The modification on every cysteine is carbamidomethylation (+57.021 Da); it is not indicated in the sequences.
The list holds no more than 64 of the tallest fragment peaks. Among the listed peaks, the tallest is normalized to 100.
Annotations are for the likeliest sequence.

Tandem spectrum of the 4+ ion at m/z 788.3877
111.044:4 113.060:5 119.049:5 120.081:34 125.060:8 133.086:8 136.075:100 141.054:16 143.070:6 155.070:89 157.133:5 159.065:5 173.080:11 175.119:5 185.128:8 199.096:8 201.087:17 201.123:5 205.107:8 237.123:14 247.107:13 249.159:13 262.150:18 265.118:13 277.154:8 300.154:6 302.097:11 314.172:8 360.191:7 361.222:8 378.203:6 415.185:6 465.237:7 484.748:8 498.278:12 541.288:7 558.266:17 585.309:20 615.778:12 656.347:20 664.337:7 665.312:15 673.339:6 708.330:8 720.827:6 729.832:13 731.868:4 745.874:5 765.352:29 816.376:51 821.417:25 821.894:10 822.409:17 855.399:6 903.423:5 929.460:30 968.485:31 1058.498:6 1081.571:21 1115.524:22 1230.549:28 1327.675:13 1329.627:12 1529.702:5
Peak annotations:
  175.12 y1 +R
  262.15 y2 +S
  361.22 y3 +V
  498.28 y4 +H
  585.31 y5 +S
  656.35 y6 +A
  816.38 y7 +C
  929.46 y8 +I
  465.24 y8++
  1058.50 y9 +E
  1115.52 y10 +G
  558.27 y10++
  1230.55 y11 +D
  615.78 y11++
  1329.63 y12 +V
  665.31 y12++
  729.83 y13++ +E
  1529.70 y14 +A
  765.35 y14++
  821.89 y15++ +I
  903.42 y16++ +Y
  821.42 b7
  968.49 b8 +F
  1081.57 b9 +L
  720.83 y13-H2O++
  1327.68 b11-H2O
  157.13 internal IA-CO
  185.13 internal IA
  201.09 internal AE
  237.12 internal YT-CO
  247.11 internal YT-H2O
  249.16 internal LY-CO
  265.12 internal YT
  277.15 internal LY
  300.15 internal AEV
  302.10 internal DGE
  314.17 internal IAE
  360.19 internal LYT-H2O
  378.20 internal LYT
  415.19 internal AEVD
  708.33 internal PFSTFQ
  120.08 Imm-F
  136.08 Imm-Y
Possible sequences: {"IPFSTFQFLYTYIAEVDGEICASHVSR": "confident, 99%"}
Mods: only the fixed ones
Precursor mass error: +1.5 ppm
Bond coverage: 19 of 26
Protein: Ropporin-1B (ROPN1B, Q9BZX4)
Protein positions: 156-182
Protein's organism: Homo sapiens
Precursor neutral mass: 3149.522 Da
Stretches of unproven order: I1-Q7, Y10-T11

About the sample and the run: organism=Homo sapiens. Digestion of the proteins employed trypsin. Peptides were fragmented with HCD.